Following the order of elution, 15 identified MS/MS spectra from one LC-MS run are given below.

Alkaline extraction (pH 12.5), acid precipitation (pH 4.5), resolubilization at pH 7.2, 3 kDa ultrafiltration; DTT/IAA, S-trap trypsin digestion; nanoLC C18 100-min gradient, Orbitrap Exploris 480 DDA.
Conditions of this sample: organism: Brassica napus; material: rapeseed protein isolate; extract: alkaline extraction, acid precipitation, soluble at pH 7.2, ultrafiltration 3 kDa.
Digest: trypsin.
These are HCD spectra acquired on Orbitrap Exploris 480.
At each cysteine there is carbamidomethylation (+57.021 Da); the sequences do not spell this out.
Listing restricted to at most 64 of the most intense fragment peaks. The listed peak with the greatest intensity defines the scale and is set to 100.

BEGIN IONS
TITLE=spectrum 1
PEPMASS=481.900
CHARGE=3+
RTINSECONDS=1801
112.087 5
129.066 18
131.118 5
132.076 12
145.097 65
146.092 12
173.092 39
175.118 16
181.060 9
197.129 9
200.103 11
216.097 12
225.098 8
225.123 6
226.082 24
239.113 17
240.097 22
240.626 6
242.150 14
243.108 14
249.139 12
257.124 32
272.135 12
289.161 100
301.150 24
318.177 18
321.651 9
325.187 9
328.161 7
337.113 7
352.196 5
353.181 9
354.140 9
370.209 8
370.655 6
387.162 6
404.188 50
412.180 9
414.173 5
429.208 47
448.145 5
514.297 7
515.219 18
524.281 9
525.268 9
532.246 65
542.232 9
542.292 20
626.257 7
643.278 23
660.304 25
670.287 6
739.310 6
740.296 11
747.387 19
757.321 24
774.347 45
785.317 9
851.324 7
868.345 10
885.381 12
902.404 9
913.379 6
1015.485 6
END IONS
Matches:
* TAQQLQNQQDNR - high
Marked peaks:
- 289.161: y(2)
- 145.097: a(2)
- 532.246: y(4)
- 404.188: y(3)
- 429.208: b(4)
- 774.347: y(6)
- 173.092: b(2)
- 257.124: int. QQ
- 660.304: y(5)
- 301.150: b(3)
- 757.321: y(6)-NH3
- 643.278: y(5)-NH3
- 542.292: b(5)
- 515.219: y(4)-NH3
- 175.118: y(1)
- 242.150: int. QL
- 243.108: int. QN
- 885.381: y(7)-NH3
- 272.135: y(2)-NH3
- 200.103: int. AQ
- 524.281: b(5)-H2O
- 412.180: b(4)-NH3
- 321.651: y(5)-H2O(2+)
- 902.404: y(7)
- 525.268: b(5)-NH3
- 370.209: int. QQL
- 328.161: int. AQQ
- 514.297: a(5)
- 1015.485: y(8)
- 387.162: y(3)-NH3
- 112.087: imm R-NH3

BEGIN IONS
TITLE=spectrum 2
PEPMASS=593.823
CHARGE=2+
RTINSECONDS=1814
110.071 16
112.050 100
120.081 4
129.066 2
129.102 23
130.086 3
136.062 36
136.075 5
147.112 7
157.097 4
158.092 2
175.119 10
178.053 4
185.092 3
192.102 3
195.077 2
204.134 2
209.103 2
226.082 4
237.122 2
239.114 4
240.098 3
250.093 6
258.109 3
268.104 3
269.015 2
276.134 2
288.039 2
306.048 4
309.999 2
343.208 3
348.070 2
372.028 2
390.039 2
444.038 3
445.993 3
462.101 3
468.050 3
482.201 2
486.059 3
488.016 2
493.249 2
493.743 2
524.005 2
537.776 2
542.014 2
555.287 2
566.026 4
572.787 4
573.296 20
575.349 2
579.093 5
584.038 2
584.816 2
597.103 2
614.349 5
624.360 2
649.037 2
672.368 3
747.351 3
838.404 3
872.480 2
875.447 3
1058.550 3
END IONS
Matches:
* KGETVVPGGTGGK - fairly high
Marked peaks:
- 129.102: y(1)-H2O
- 573.296: y(7)
- 147.112: y(1)
- 614.349: b(6)
- 1058.550: y(12)
- 672.368: y(8)
- 130.086: y(1)-NH3
- 584.816: prec-H2O(2+)
- 555.287: y(7)-H2O
- 204.134: y(2)
- 872.480: y(10)

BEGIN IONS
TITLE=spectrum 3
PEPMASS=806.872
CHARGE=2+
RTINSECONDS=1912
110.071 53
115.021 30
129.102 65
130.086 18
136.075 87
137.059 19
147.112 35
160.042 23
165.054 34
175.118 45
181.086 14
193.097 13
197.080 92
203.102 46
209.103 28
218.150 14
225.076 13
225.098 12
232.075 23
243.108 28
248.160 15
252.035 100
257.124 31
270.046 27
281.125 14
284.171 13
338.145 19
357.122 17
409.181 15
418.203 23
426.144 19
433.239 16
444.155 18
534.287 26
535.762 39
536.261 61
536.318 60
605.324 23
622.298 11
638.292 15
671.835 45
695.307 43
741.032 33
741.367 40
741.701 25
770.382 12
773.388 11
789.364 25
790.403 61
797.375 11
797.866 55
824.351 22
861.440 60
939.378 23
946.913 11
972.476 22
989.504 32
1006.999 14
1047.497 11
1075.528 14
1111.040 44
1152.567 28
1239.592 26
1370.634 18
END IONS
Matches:
* QNMSYQAGQATGQTK - high
Marked peaks:
- 136.075: imm Y
- 129.102: y(1)-H2O
- 790.403: y(8)
- 861.440: y(9)
- 797.866: prec-H2O(2+)
- 147.112: y(1)
- 989.504: y(10)
- 257.124: int. QAG
- 243.108: b(2)
- 1152.567: y(11)
- 534.287: y(5)
- 1239.592: y(12)
- 605.324: y(6)
- 972.476: y(10)-NH3
- 444.155: b(4)-NH3
- 1370.634: y(13)
- 130.086: y(1)-NH3
- 357.122: b(3)-NH3
- 433.239: y(4)
- 248.160: y(2)
- 225.098: b(2)-H2O

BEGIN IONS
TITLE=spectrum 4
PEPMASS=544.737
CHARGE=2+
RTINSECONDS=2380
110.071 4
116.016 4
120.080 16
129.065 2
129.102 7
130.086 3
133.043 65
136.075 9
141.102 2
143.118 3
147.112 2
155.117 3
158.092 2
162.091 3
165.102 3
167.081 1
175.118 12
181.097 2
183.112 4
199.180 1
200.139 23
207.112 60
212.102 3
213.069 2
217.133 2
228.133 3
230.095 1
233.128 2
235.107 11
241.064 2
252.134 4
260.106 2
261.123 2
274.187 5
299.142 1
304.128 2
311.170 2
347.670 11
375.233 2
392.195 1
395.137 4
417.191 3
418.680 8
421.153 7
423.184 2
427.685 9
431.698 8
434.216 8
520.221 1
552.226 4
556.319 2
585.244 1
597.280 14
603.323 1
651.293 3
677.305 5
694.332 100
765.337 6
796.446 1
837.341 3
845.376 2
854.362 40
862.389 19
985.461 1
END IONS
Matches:
* SFCPYCVR - high
Marked peaks:
- 694.332: y(5)
- 133.043: imm C(cam)
- 207.112: a(2)
- 854.362: y(6)
- 120.080: imm F
- 597.280: y(4)
- 175.118: y(1)
- 347.670: y(5)(2+)
- 235.107: b(2)
- 136.075: imm Y
- 427.685: y(6)(2+)
- 434.216: y(3)
- 421.153: int. CPY
- 274.187: y(2)
- 677.305: y(5)-NH3
- 395.137: b(3)
- 417.191: y(3)-NH3
- 837.341: y(6)-NH3
- 261.123: int. PY
- 260.106: int. CV
- 158.092: y(1)-NH3
- 233.128: int. PY-CO
- 520.221: int. PYCV
- 299.142: y(4)(2+)

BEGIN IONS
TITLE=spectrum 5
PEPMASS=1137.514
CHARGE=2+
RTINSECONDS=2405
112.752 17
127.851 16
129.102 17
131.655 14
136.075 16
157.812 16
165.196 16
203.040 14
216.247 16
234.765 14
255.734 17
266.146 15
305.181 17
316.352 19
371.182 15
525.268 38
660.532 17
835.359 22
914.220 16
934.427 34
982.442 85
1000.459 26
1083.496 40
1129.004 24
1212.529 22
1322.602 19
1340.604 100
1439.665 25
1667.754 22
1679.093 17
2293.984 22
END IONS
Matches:
* LGYSGEGGNVGAETPSSGEGYGTK - fairly high
Marked peaks:
- 1340.604: y(14)
- 982.442: y(10)
- 1083.496: y(11)
- 525.268: y(5)
- 934.427: b(10)
- 1439.665: y(15)
- 1129.004: prec-NH3(2+)
- 1667.754: y(18)
- 1212.529: y(12)
- 835.359: b(9)
- 305.181: y(3)
- 129.102: y(1)-H2O
- 136.075: imm Y

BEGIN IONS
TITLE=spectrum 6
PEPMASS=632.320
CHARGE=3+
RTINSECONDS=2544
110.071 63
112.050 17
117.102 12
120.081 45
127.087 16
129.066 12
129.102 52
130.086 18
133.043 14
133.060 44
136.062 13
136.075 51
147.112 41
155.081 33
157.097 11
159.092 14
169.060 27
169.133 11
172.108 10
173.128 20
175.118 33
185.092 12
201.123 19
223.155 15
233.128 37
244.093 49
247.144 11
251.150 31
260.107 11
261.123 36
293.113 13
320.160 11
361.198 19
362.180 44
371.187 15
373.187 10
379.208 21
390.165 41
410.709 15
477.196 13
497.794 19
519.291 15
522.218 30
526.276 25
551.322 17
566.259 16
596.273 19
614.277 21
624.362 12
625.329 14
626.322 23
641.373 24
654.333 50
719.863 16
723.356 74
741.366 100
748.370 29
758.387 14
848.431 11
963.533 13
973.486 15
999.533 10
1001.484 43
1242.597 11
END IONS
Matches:
* QATVGPVTTSRPGMFSMK - fairly high
Marked peaks:
- 129.102: y(1)-H2O
- 120.081: imm F
- 147.112: y(1)
- 261.123: y(2)-NH3
- 748.370: y(14)(2+)
- 626.322: prec-H2O(3+)
- 130.086: y(1)-NH3
- 719.863: y(13)(2+)
- 848.431: y(16)(2+)
- 1242.597: y(11)
- 172.108: a(2)

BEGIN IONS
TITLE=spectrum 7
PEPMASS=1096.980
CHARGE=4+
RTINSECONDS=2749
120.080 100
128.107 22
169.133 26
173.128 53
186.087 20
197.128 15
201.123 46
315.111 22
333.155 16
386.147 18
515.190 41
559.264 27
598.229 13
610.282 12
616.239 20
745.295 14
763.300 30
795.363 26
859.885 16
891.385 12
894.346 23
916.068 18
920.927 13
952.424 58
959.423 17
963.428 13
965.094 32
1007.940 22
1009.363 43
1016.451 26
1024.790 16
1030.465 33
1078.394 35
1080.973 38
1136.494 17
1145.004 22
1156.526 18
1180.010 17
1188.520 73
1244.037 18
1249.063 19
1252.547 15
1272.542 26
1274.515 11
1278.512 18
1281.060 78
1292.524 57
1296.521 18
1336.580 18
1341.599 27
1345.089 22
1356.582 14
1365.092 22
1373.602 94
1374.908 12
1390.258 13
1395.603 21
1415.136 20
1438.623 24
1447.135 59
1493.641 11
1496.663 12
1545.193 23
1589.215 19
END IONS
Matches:
* VTPGCAETFMDSPVFGQGQSQEQGQEGQGQGQGFRDM[Oxidation]HQK - fairly high
Marked peaks:
- 120.080: imm F
- 1373.602: y(25)(2+)
- 1281.060: y(23)(2+)
- 1188.520: y(21)(2+)
- 1447.135: y(26)(2+)
- 952.424: y(17)(2+)
- 173.128: a(2)
- 201.123: b(2)
- 515.190: int. PGCAE
- 1080.973: y(19)(2+)
- 1030.465: y(28)(3+)
- 965.094: y(26)(3+)
- 559.264: y(4)
- 1341.599: y(25)-CH4SO(2+)
- 1016.451: y(18)(2+)
- 1272.542: y(23)-NH3(2+)
- 795.363: y(14)(2+)
- 169.133: int. PV-CO
- 1438.623: y(26)-NH3(2+)
- 1545.193: y(28)(2+)
- 1345.089: y(24)(2+)
- 1145.004: y(20)(2+)
- 1007.940: y(18)-NH3(2+)
- 1365.092: y(25)-NH3(2+)
- 315.111: int. PGC
- 1395.603: y(38)(3+)
- 1415.136: y(26)-CH4SO(2+)
- 616.239: int. PGCAET
- 186.087: int. GQ
- 1249.063: y(23)-CH4SO(2+)
- 386.147: int. PGCA
- 916.068: y(25)(3+)
- 1336.580: y(24)-NH3(2+)
- 1296.521: b(12)
- 1278.512: b(12)-H2O
- 1244.037: y(22)-NH3(2+)
- 1156.526: y(21)-CH4SO(2+)
- 1180.010: y(21)-NH3(2+)
- 1136.494: y(20)-NH3(2+)
- 859.885: y(15)(2+)
- 333.155: int. FGQ
- 197.128: int. PV
- 1252.547: y(22)(2+)
- 963.428: b(9)
- 1496.663: y(27)(2+)
- 610.282: y(10)(2+)

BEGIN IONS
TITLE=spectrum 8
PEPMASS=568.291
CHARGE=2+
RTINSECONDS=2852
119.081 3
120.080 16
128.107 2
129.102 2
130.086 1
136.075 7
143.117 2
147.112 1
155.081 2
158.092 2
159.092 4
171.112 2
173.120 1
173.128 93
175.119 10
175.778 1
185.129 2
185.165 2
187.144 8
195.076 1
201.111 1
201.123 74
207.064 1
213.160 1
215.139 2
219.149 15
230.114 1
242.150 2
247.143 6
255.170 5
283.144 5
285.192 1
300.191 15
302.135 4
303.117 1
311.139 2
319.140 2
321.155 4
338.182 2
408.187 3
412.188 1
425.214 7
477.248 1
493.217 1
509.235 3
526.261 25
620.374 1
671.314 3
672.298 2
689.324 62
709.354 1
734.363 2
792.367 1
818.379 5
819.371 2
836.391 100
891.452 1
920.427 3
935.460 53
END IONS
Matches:
* SLVFYTSYR - high
Marked peaks:
- 836.391: y(6)
- 173.128: a(2)
- 201.123: b(2)
- 689.324: y(5)
- 935.460: y(7)
- 526.261: y(4)
- 120.080: imm F
- 219.149: int. VF-CO
- 300.191: b(3)
- 175.119: y(1)
- 136.075: imm Y
- 425.214: y(3)
- 247.143: int. VF
- 283.144: int. FY-CO
- 818.379: y(6)-H2O
- 321.155: y(2)-NH3
- 408.187: y(3)-NH3
- 509.235: y(4)-NH3
- 671.314: y(5)-H2O
- 185.165: int. LV-CO
- 819.371: y(6)-NH3
- 672.298: y(5)-NH3
- 338.182: y(2)
- 158.092: y(1)-NH3
- 311.139: int. FY
- 412.188: int. FYT
- 213.160: int. LV

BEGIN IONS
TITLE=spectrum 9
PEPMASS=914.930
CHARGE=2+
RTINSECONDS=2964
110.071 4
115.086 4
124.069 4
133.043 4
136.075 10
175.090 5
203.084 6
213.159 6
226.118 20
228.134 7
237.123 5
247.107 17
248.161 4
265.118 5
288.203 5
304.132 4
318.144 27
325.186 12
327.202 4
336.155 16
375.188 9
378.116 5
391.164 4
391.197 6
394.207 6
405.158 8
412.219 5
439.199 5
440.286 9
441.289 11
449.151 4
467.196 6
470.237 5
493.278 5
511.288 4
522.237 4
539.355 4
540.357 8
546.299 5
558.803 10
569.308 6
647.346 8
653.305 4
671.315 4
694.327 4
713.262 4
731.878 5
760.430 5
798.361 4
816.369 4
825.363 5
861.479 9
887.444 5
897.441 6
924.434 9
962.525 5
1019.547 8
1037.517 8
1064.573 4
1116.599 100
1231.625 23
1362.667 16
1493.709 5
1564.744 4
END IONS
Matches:
* YTAMMDPGTTLTSVNAR - high
Marked peaks:
- 1116.599: y(11)
- 318.144: b(3)-H2O
- 1231.625: y(12)
- 247.107: b(2)-H2O
- 1362.667: y(13)
- 336.155: b(3)
- 136.075: imm Y
- 558.803: y(11)(2+)
- 861.479: y(8)
- 647.346: y(6)
- 1019.547: y(10)
- 203.084: int. AM
- 467.196: b(4)
- 760.430: y(7)
- 546.299: y(5)
- 265.118: b(2)
- 378.116: int. MMD
- 237.123: a(2)
- 439.199: a(4)
- 1493.709: y(14)
- 175.090: int. AM-CO
- 962.525: y(9)
- 449.151: int. AMMD
- 304.132: int. TAM
- 713.262: b(6)
- 1564.744: y(15)

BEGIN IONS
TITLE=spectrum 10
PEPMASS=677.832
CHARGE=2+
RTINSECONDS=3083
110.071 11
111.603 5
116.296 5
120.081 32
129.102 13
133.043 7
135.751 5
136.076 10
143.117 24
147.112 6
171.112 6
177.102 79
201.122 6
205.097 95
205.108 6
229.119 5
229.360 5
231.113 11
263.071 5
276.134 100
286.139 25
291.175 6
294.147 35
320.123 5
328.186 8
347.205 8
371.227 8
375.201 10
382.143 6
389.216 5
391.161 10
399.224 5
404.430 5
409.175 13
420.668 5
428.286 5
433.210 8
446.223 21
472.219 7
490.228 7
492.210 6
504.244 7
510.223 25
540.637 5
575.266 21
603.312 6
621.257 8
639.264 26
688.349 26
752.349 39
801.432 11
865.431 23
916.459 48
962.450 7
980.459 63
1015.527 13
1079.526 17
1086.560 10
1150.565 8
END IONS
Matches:
* GFAVDIIETDM[Oxidation]K - high
Marked peaks:
- 276.134: b(3)
- 205.097: b(2)
- 177.102: a(2)
- 980.459: y(8)
- 916.459: y(8)-CH4SO
- 752.349: y(6)
- 294.147: y(2)
- 120.081: imm F
- 639.264: y(5)
- 688.349: y(6)-CH4SO
- 286.139: int. AVD
- 510.223: y(4)
- 143.117: int. AV-CO
- 865.431: y(7)
- 446.223: y(4)-CH4SO
- 575.266: y(5)-CH4SO
- 1079.526: y(9)
- 129.102: y(1)-H2O
- 1015.527: y(9)-CH4SO
- 409.175: y(3)
- 801.432: y(7)-CH4SO
- 1086.560: y(10)-CH4SO
- 375.201: b(4)
- 391.161: y(3)-H2O
- 621.257: y(5)-H2O
- 347.205: a(4)
- 328.186: int. VDI
- 1150.565: y(10)
- 433.210: int. FAVD
- 472.219: b(5)-H2O
- 490.228: b(5)
- 962.450: y(8)-H2O
- 147.112: y(1)
- 171.112: int. AV
- 603.312: b(6)
- 201.122: int. DI-CO
- 492.210: y(4)-H2O
- 229.119: int. DI
- 399.224: int. AVDI
- 263.071: int. DM[Oxidation]

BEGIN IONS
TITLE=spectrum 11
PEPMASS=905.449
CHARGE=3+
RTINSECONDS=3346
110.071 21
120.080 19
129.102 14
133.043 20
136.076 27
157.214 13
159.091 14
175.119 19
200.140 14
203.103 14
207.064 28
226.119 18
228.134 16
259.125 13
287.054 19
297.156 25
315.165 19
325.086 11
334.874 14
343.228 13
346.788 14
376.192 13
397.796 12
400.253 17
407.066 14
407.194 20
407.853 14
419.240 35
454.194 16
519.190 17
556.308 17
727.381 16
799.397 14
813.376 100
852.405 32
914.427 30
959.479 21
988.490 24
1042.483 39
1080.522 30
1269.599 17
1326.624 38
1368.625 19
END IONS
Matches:
* IGGSLQDQVIYDVGNLQTPCHPFR - high
Marked peaks:
- 813.376: y(6)
- 1042.483: y(8)
- 1326.624: y(11)
- 419.240: y(3)
- 852.405: y(14)(2+)
- 914.427: y(7)
- 136.076: imm Y
- 297.156: b(4)-H2O
- 110.071: imm H
- 407.194: y(6)(2+)
- 133.043: imm C(cam)
- 175.119: y(1)
- 315.165: b(4)
- 120.080: imm F
- 556.308: b(6)
- 1269.599: y(10)
- 228.134: b(3)
- 200.140: a(3)
- 799.397: b(8)

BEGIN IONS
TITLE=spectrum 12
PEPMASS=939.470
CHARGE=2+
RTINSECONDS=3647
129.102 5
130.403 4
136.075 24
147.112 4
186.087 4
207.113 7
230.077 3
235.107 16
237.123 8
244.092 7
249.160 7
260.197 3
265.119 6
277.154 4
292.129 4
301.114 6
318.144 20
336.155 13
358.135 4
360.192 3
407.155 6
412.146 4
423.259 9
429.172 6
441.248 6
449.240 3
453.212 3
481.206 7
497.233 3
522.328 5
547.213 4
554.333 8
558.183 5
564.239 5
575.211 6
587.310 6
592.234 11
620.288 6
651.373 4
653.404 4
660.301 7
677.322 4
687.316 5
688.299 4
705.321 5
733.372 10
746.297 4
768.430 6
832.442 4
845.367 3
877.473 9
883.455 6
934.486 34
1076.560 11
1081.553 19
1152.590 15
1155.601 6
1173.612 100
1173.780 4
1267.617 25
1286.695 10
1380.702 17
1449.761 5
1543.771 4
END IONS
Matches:
* ANDQYLPPFVIVDDSGK - high
Marked peaks:
- 1173.612: y(11)
- 136.075: imm Y
- 592.234: b(5)
- 1076.560: y(10)
- 1286.695: y(12)
- 733.372: y(7)
- 554.333: int. PPFVI
- 244.092: int. DQ
- 249.160: int. YL-CO
- 620.288: y(6)
- 575.211: b(5)-NH3
- 429.172: b(4)
- 1155.601: y(11)-H2O
- 301.114: b(3)
- 587.310: y(11)(2+)
- 407.155: int. DQY
- 441.248: int. PPFV
- 1449.761: y(13)
- 705.321: b(6)
- 564.239: a(5)
- 129.102: y(1)-H2O
- 688.299: b(6)-NH3
- 832.442: y(8)
- 653.404: int. PPFVIV
- 277.154: int. YL
- 147.112: y(1)
- 677.322: a(6)
- 292.129: int. QY
- 186.087: b(2)
- 412.146: b(4)-NH3
- 358.135: int. NDQ
- 230.077: int. ND

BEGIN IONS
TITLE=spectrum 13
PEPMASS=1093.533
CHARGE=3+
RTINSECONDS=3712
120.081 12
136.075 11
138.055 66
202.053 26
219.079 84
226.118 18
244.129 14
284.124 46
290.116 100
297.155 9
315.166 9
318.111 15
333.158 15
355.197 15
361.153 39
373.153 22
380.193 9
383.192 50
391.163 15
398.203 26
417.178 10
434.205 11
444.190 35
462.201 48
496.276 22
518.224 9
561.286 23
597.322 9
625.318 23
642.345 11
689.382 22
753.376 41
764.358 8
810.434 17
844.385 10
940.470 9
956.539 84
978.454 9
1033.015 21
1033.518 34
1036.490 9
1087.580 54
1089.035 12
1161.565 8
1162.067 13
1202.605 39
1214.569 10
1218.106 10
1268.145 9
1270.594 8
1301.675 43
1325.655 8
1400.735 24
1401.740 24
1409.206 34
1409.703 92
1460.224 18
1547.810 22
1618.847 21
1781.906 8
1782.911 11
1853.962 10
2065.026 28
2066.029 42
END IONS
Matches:
* AM[Oxidation]AATPADVIEQPDAYAFVVDMPGIKGDEIK - high
Marked peaks:
- 290.116: b(3)
- 1409.703: y(26)(2+) 13C
- 219.079: b(2)
- 956.539: y(9)
- 1087.580: y(10)
- 383.192: int. PADV
- 462.201: b(5)
- 284.124: int. PAD
- 1301.675: y(12)
- 2066.029: y(19) 13C
- 361.153: b(4)
- 1202.605: y(11)
- 444.190: b(5)-H2O
- 1033.518: y(19)(2+) 13C
- 1409.206: y(26)(2+)
- 2065.026: y(19)
- 398.203: b(5)-CH4SO
- 1401.740: y(13) 13C
- 1400.735: y(13)
- 625.318: int. PADVIE
- 561.286: y(5)
- 1547.810: y(14)
- 689.382: y(6)
- 496.276: int. PADVI
- 1618.847: y(15)
- 1033.015: y(19)(2+)
- 226.118: b(3)-CH4SO
- 391.163: int. M[Oxidation]AAT
- 333.158: a(4)
- 244.129: int. AAT
- 1162.067: y(21)(2+) 13C
- 120.081: imm F
- 1782.911: y(16) 13C
- 136.075: imm Y
- 434.205: a(5)
- 1214.569: b(12)
- 844.385: b(9)
- 1218.106: y(22)(2+)
- 297.155: b(4)-CH4SO
- 518.224: int. PDAYA
- 1781.906: y(16)
- 1161.565: y(21)(2+)

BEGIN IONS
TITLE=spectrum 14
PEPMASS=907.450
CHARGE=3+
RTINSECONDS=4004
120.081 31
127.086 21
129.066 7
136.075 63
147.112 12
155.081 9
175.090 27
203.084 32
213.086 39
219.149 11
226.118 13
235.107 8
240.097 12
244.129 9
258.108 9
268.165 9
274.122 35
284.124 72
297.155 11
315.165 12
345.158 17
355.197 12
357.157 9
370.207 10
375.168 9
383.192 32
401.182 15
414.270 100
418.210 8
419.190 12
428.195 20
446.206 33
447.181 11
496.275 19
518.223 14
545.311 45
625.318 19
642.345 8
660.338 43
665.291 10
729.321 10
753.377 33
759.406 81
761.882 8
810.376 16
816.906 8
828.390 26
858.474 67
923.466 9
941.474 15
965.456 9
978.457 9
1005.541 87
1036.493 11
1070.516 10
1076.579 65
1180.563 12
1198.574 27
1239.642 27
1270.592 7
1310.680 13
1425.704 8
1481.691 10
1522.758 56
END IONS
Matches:
* AMAATPADVIEQPDAYAFVVDMPGIK - high
Marked peaks:
- 414.270: y(4)
- 1005.541: y(9)
- 759.406: y(7)
- 284.124: int. PAD
- 858.474: y(8)
- 1076.579: y(10)
- 136.075: imm Y
- 1522.758: y(14)
- 545.311: y(5)
- 660.338: y(6)
- 213.086: int. PD
- 274.122: b(3)
- 446.206: b(5)
- 753.377: y(14)-NH3(2+)
- 203.084: b(2)
- 383.192: int. PADV
- 120.081: imm F
- 1239.642: y(11)
- 175.090: a(2)
- 1198.574: b(12)
- 828.390: b(9)
- 127.086: int. PG-CO
- 428.195: b(5)-H2O
- 496.275: int. PADVI
- 625.318: int. PADVIE
- 345.158: b(4)
- 810.376: b(9)-H2O
- 941.474: b(10)
- 518.223: int. PDAYA
- 226.118: int. QP
- 1310.680: y(12)
- 1180.563: b(12)-H2O
- 147.112: y(1)
- 240.097: int. EQ-H2O
- 1070.516: b(11)
- 729.321: b(8)
- 665.291: int. PDAYAF
- 1481.691: b(15)
- 258.108: int. EQ
- 244.129: int. AAT
- 155.081: int. PG
- 923.466: b(10)-H2O
- 268.165: int. PGI
- 375.168: int. MAAT
- 418.210: a(5)
- 816.906: y(15)-H2O(2+)
- 235.107: int. AY
- 761.882: y(14)(2+)
- 1425.704: y(13)

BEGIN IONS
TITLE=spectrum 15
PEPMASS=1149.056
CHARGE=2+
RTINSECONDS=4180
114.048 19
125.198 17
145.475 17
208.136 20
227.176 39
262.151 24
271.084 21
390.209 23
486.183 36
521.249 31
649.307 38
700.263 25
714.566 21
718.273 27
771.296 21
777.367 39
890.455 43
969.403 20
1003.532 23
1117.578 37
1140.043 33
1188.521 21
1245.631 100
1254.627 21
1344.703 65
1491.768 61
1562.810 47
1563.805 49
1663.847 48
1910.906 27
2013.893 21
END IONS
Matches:
* QSTADMTAFVQNLLQQMQSR - high
Marked peaks:
- 1245.631: y(10)
- 1344.703: y(11)
- 1491.768: y(12)
- 1563.805: y(13) 13C
- 1663.847: y(14)
- 1562.810: y(13)
- 890.455: y(7)
- 777.367: y(6)
- 227.176: int. LL
- 649.307: y(5)
- 1117.578: y(9)
- 486.183: b(5)-NH3
- 1140.043: prec-H2O(2+)
- 521.249: y(4)
- 718.273: b(7)-NH3
- 262.151: y(2)
- 390.209: y(3)
- 1003.532: y(8)